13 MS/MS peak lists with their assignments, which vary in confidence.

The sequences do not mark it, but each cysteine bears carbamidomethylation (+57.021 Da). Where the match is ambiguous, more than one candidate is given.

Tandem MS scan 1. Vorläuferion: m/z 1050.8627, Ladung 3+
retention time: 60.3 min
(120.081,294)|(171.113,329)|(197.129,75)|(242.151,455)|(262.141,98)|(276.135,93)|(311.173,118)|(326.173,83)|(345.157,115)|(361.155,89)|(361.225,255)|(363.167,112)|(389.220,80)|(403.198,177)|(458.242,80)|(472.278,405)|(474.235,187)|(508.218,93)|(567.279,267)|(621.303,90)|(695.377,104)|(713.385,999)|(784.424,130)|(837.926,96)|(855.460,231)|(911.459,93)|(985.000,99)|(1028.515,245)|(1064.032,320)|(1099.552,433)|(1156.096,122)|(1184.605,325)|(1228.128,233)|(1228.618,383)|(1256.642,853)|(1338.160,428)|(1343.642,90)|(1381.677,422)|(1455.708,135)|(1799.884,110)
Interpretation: IGAFSYGSGLAASFFSFRVSQDAAPGSPLDK - very strong, 99%
Explained intensity: 83%
Source protein: Hydroxymethylglutaryl-CoA synthase, mitochondrial (HMGCS2, P54868)
Identified fragments: 262.141 is y2 +DK; 472.278 is y4 +PL; 713.385 is y7 +PGS; 784.424 is y8 +A; 855.460 is y9 +A; 837.926 is y16++; 911.459 is y17++ +F; 985.000 is y18++ +F; 1028.515 is y19++ +S; 1064.032 is y20++ +A; 1099.552 is y21++ +A; 1156.096 is y22++ +L; 1184.605 is y23++ +G; 1228.128 is y24++ +S; 1256.642 is y25++ +G; 1338.160 is y26++ +Y; 1381.677 is y27++ +S; 171.113 is b2 +IG; 242.151 is b3 +A; 389.220 is b4 +F; 695.377 is y7-H2O; 458.242 is b5-H2O; 621.303 is b6-H2O; 361.225 is a4; 276.135 is int(GAF); 326.173 is int(PLD); 363.167 is int(GAFS); 567.279 is int(PGSPLD); 120.081 is imm(F)

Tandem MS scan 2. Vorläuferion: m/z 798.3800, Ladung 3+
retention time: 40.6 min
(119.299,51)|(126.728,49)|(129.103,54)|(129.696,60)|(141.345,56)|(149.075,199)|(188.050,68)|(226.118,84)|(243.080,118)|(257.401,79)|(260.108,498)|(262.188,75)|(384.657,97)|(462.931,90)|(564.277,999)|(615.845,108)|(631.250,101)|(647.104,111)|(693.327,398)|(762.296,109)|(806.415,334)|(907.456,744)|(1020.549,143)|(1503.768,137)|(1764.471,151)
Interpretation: MQQENMKPQEQLTLEPYER picked at isotope +1 - weak, 55%; alternatively MQQENMKPQ(+0.98)EQLTLEPYER - very weak, 15%; alternatively MQQENMKPQEQ(+0.98)LTLEPYER - very weak, 15%; alternatively something else - very weak, 15%
Source protein: rRNA 2'-O-methyltransferase fibrillarin (FBL, P22087)
Identified fragments under the best match: 564.277 is y4; 693.327 is y5 +E; 806.415 is y6 +L; 907.456 is y7 +T; 1020.549 is y8 +L; 260.108 is b2 +MQ; 631.250 is b5 +QEN; 762.296 is b6 +M; 243.080 is b2-NH3; 226.118 is int(PQ)

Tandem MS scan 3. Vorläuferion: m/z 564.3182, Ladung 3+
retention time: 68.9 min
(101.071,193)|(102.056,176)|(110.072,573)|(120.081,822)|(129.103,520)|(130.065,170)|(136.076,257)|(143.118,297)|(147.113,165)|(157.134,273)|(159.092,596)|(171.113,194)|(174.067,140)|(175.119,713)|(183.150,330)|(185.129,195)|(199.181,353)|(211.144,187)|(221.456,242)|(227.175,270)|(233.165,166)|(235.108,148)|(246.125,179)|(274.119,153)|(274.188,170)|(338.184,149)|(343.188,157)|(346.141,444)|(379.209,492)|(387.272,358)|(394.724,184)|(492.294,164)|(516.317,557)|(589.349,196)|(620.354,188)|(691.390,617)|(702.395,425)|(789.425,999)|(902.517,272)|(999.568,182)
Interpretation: LQHIQAPLSWELVR picked at isotope +1 - strong, 90%
Explained intensity: 61%
Source protein: Thiol S-methyltransferase TMT1A (TMT1A, Q9H8H3)
Identified fragments: 175.119 is y1 +R; 274.188 is y2 +V; 387.272 is y3 +L; 516.317 is y4 +E; 702.395 is y5 +W; 789.425 is y6 +S; 902.517 is y7 +L; 999.568 is y8 +P; 379.209 is b3 +LQH; 492.294 is b4 +I; 620.354 is b5 +Q; 691.390 is b6 +A; 394.724 is b7++ +P; 343.188 is y5-NH3++; 183.150 is int(PL-CO); 211.144 is int(PL); 246.125 is int(SW-CO); 274.119 is int(SW); 101.071 is imm(Q); 102.056 is imm(E); 110.072 is imm(H); 159.092 is imm(W)

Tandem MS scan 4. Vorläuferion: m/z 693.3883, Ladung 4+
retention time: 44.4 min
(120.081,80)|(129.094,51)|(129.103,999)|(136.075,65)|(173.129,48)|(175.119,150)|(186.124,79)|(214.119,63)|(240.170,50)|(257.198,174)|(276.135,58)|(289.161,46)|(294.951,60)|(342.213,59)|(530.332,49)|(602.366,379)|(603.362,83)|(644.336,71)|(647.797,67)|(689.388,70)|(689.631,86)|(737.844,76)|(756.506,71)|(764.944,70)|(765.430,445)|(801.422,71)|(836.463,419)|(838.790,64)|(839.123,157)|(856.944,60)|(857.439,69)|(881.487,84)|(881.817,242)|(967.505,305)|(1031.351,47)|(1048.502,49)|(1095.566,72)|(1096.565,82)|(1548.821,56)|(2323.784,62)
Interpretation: KKISTVVSSKEVNKFQMAYSNLLR - strong, 90%
Explained intensity: 81%
Source protein: Signal recognition particle 14 kDa protein (SRP14, P37108)
Identified fragments: 175.119 is y1 +R; 602.366 is y5; 765.430 is y6 +Y; 836.463 is y7 +A; 967.505 is y8 +M; 1095.566 is y9 +Q; 856.944 is y14++; 838.790 is y22+++; 881.487 is y23+++ +K; 257.198 is b2 +KK; 129.103 is b2++; 756.506 is b7; 764.944 is b14++; 240.170 is b2-NH3; 186.124 is int(VN-CO); 214.119 is int(VN); 276.135 is int(FQ); 342.213 is int(VNK); 120.081 is imm(F); 136.075 is imm(Y); 839.123 is y22+++ iso1; 857.439 is y14++ iso1; 881.817 is y23+++ iso1; 1096.565 is y9 iso1

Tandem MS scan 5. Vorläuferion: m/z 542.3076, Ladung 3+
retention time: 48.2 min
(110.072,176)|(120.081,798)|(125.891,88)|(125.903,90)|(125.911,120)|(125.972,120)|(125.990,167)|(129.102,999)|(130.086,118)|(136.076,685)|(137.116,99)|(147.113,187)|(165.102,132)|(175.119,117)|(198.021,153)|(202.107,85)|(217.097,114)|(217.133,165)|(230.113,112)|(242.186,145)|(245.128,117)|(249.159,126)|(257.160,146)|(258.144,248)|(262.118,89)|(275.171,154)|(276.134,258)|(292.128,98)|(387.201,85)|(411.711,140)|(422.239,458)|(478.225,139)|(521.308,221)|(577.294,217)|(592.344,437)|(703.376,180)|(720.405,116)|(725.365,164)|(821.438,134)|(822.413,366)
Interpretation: LKLYQSATQAVFQK - very strong, 99%
Explained intensity: 63%
Source protein: Geranylgeranyl transferase type-2 subunit alpha (RABGGTA, Q92696)
Identified fragments: 147.113 is y1 +K; 275.171 is y2 +Q; 422.239 is y3 +F; 521.308 is y4 +V; 592.344 is y5 +A; 720.405 is y6 +Q; 242.186 is b2 +LK; 129.102 is y1-H2O; 130.086 is y1-NH3; 257.160 is y2-H2O; 258.144 is y2-NH3; 703.376 is y6-NH3; 230.113 is int(TQ); 276.134 is int(FQ); 292.128 is int(YQ); 120.081 is imm(F); 136.076 is imm(Y)

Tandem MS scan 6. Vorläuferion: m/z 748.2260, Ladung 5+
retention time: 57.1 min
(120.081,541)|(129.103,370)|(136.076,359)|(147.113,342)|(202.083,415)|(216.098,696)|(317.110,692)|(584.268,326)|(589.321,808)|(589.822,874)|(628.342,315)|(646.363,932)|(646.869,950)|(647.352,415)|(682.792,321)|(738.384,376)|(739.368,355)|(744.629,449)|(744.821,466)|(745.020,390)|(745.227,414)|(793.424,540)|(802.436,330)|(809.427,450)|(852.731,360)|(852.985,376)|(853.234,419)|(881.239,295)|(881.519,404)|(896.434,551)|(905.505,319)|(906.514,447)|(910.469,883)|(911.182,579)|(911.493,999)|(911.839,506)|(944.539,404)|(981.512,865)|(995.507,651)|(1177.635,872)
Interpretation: SQIHDIVLVGGSTRIPKIQKLLQDFFNGKELNK picked at isotope +1 - weak, 60%; alternatively something else - weak, 40%
Identified fragments: 147.113 is y1 +K; 802.436 is y7; 911.493 is y15++; 911.182 is y24+++; 216.098 is b2 +SQ; 793.424 is b7; 906.514 is b8 +L; 129.103 is y1-H2O; 744.629 is p-NH3^5; 202.083 is int(GGS); 120.081 is imm(F)

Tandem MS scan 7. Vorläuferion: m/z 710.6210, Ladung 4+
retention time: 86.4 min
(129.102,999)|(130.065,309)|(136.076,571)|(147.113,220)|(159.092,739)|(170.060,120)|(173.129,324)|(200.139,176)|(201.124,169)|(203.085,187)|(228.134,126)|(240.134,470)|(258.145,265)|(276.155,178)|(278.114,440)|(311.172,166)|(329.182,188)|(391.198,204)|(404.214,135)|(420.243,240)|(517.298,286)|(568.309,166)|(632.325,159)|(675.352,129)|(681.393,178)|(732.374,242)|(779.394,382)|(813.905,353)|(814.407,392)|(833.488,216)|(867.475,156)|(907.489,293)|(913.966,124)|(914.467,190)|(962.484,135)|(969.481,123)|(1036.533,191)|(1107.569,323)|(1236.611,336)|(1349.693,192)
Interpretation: EKAKELWQSIYNLEAEKFDLQEK - very strong, 99%
Explained intensity: 89%
Source protein: Troponin T, cardiac muscle (TNNT2, P45379)
Identified fragments: 147.113 is y1 +K; 276.155 is y2 +E; 404.214 is y3 +Q; 517.298 is y4 +L; 632.325 is y5 +D; 779.394 is y6 +F; 907.489 is y7 +K; 1036.533 is y8 +E; 1107.569 is y9 +A; 1236.611 is y10 +E; 1349.693 is y11 +L; 675.352 is y11++; 732.374 is y12++ +N; 813.905 is y13++ +Y; 913.966 is y15++ +SI; 258.145 is b2 +EK; 329.182 is b3 +A; 129.102 is y1-H2O; 969.481 is y16-NH3++; 240.134 is b2-H2O; 311.172 is b3-H2O; 568.309 is b5-H2O; 681.393 is b6-H2O; 867.475 is b7-H2O; 173.129 is int(SI-CO); 200.139 is int(KA); 201.124 is int(SI); 228.134 is int(NL); 278.114 is int(YN); 391.198 is int(IYN); 136.076 is imm(Y); 159.092 is imm(W); 814.407 is y13++ iso1; 914.467 is y15++ iso1

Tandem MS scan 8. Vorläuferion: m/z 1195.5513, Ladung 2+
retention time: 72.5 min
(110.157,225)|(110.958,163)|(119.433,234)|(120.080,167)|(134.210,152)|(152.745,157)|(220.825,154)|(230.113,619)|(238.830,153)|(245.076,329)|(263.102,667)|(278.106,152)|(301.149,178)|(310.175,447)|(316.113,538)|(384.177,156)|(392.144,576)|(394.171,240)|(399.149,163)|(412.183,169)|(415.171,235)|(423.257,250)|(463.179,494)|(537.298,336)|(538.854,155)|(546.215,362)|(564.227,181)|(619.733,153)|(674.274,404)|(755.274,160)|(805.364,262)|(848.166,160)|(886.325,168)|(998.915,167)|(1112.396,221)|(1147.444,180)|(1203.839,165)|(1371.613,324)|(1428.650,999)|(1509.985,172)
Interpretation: FDEATQLR(+0.98)GGSFENNWNIYK - weak, 55%; alternatively FDEATQLRGGSFEN(+0.98)NWNIYK - very weak, 20%; alternatively FDEATQ(+0.98)LRGGSFENNWNIYK - very weak, 5%; alternatively FDEATQLRGGSFENN(+0.98)WNIYK - very weak, 5%
These differ only in where the modification sits.
Source protein: ATP-dependent 6-phosphofructokinase, liver type (PFKL, P17858)
Identified fragments under the best match: 310.175 is y2 +YK; 423.257 is y3 +I; 537.298 is y4 +N; 1371.613 is y11; 1428.650 is y12 +G; 263.102 is b2 +FD; 392.144 is b3 +E; 463.179 is b4 +A; 564.227 is b5 +T; 805.364 is b7 +QL; 546.215 is b5-H2O; 674.274 is b6-H2O; 230.113 is int(TQ); 245.076 is int(DE); 301.149 is int(ATQ); 316.113 is int(DEA); 415.171 is int(NNW); 120.080 is imm(F)

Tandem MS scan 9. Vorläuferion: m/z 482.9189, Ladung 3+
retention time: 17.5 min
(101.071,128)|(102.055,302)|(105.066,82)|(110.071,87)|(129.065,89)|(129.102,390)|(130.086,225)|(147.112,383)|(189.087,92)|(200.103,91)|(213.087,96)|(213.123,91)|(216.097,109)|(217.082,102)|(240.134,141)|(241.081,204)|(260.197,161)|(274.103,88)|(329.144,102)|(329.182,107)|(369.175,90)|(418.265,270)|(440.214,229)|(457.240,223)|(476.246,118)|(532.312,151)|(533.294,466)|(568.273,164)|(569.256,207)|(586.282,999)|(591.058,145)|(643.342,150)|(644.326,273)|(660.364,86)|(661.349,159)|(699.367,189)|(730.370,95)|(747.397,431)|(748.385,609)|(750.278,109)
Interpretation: KEAQELSQN(+0.98)SAIK - strong, 90%; alternatively KEAQELSQ(+0.98)NSAIK - very weak, 10%
These differ only in where the modification sits.
Explained intensity: 76%
Source protein: Nucleolar RNA helicase 2 (DDX21, Q9NR30)
Identified fragments under the best match: 147.112 is y1 +K; 260.197 is y2 +I; 418.265 is y4 +SA; 533.294 is y5 +N(+0.98); 661.349 is y6 +Q; 748.385 is y7 +S; 329.182 is b3 +KEA; 457.240 is b4 +Q; 586.282 is b5 +E; 699.367 is b6 +L; 129.102 is y1-H2O; 130.086 is y1-NH3; 643.342 is y6-H2O; 644.326 is y6-NH3; 730.370 is y7-H2O; 240.134 is b2-H2O; 440.214 is b4-NH3; 568.273 is b5-H2O; 569.256 is b5-NH3; 200.103 is int(AQ); 216.097 is int(SQ); 274.103 is int(N(+0.98)SA); 329.144 is int(EAQ); 101.071 is imm(Q); 102.055 is imm(E)

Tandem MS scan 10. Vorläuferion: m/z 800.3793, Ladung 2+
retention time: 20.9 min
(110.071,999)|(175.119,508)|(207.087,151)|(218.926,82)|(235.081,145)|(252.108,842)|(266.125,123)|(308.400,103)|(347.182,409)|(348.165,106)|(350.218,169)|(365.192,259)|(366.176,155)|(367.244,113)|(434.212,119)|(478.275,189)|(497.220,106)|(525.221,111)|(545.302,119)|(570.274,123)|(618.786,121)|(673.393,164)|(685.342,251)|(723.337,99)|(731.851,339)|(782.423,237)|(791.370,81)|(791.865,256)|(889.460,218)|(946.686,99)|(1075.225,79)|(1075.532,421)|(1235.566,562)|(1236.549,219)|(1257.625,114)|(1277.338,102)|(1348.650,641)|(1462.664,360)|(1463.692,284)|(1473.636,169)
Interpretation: HNLCGESEKEQIR - very strong, 99%
Explained intensity: 62%
Source protein: Glutathione S-transferase Mu 2 (GSTM2, P28161)
Identified fragments: 175.119 is y1 +R; 545.302 is y4 +EQI; 673.393 is y5 +K; 1075.532 is y9; 1235.566 is y10 +C; 1348.650 is y11 +L; 731.851 is y12++ +N; 252.108 is b2 +HN; 365.192 is b3 +L; 525.221 is b4 +C; 723.337 is y12-NH3++; 235.081 is b2-NH3; 347.182 is b3-H2O; 348.165 is b3-NH3; 791.370 is p-H2O++; 791.865 is p-NH3++; 110.071 is imm(H)

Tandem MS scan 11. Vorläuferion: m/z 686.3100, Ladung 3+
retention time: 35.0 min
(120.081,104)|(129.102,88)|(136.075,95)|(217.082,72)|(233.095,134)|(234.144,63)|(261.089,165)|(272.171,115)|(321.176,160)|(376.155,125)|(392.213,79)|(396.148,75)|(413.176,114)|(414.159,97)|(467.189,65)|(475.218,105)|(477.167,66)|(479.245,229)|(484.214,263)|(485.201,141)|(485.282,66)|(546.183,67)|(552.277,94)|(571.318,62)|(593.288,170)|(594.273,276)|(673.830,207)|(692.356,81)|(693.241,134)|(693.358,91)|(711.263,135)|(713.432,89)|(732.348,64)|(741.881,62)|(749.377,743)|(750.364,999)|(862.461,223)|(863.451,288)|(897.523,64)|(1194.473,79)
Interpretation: MEDTSFPSGGN(+0.98)AIGVNSASSK - moderate, 75%; alternatively MEDTSFPSGGNAIGVN(+0.98)SASSK - very weak, 20%; alternatively MEDTSFPSGGNAIGVNSASSK picked at isotope +1 - very weak, 5%
Source protein: Protein enabled homolog (ENAH, Q8N8S7)
Identified fragments under the best match: 234.144 is y2 +SK; 321.176 is y3 +S; 392.213 is y4 +A; 479.245 is y5 +S; 593.288 is y6 +N; 692.356 is y7 +V; 749.377 is y8 +G; 862.461 is y9 +I; 673.830 is y15++; 261.089 is b2 +ME; 477.167 is b4 +DT; 711.263 is b6 +SF; 129.102 is y1-H2O; 732.348 is y8-NH3; 546.183 is b5-H2O; 233.095 is a2; 217.082 is int(DT); 414.159 is int(PSGGN(+0.98)); 485.201 is int(PSGGN(+0.98)A); 120.081 is imm(F)

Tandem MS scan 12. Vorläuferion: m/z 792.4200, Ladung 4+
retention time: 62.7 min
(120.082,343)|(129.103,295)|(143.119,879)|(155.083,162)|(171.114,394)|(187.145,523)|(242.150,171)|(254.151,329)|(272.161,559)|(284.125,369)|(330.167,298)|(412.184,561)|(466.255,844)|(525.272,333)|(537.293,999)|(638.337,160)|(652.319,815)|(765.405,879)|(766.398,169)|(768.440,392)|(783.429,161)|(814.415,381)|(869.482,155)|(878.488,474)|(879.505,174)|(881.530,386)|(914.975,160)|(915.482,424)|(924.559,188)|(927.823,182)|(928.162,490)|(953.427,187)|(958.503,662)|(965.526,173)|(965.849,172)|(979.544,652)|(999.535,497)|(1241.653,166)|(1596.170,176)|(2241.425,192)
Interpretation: GITIDISLWKFETSK(+43.01)YYVTIIDAPGHR - weak, 45%; alternatively GITIDISLWK(+43.01)FETSKYYVTIIDAPGHR - very weak, 30%; alternatively (+43.01)-GITIDISLWKFETSKYYVTIIDAPGHR - very weak, 10%
These differ only in where the modification sits.
Identified fragments under the best match: 466.255 is y4; 537.293 is y5 +A; 652.319 is y6 +D; 765.405 is y7 +I; 878.488 is y8 +I; 979.544 is y9 +T; 1241.653 is y11 +YV; 928.162 is y23+++; 965.849 is y24+++ +I; 999.535 is y25+++ +T; 171.114 is b2 +GI; 272.161 is b3 +T; 254.151 is b3-H2O; 143.119 is a2; 155.083 is int(PG); 284.125 is int(DAP); 330.167 is int(TID); 120.082 is imm(F)

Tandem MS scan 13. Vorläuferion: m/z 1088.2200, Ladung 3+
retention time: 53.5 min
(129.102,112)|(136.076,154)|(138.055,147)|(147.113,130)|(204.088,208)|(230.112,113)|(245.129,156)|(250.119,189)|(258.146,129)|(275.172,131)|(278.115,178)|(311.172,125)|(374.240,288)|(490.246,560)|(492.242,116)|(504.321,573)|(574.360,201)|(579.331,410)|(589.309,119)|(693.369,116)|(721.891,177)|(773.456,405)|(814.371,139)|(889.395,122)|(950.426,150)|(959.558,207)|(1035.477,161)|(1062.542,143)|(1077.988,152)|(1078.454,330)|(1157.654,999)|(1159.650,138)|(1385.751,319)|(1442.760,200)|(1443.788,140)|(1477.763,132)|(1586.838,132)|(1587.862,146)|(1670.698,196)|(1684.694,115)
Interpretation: NYTQEASLGALQNLTAGSGPMPTSVAQTVVQK picked at isotope +1 - very weak, 35%; alternatively NYTQEASLGALQN(+0.98)LTAGSGPMPTSVAQTVVQK - very weak, 30%; alternatively NYTQEASLGALQ(+0.98)NLTAGSGPMPTSVAQTVVQK - very weak, 20%
Source protein: Plakophilin-2 (PKP2, Q99959)
Identified fragments under the best match: 147.113 is y1 +K; 275.172 is y2 +Q; 374.240 is y3 +V; 574.360 is y5 +TV; 773.456 is y7 +AQ; 959.558 is y9 +SV; 1157.654 is y11 +PT; 579.331 is y11++; 1385.751 is y13 +PM; 693.369 is y13++; 1442.760 is y14 +G; 721.891 is y14++; 1586.838 is y16 +GS; 278.115 is b2 +NY; 1035.477 is b10; 129.102 is y1-H2O; 258.146 is y2-NH3; 889.395 is b8-H2O; 250.119 is a2; 230.112 is int(TQ); 136.076 is imm(Y)

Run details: Taxonomy: Homo sapiens. Enzyme: trypsin. Peptide fragmentation: HCD.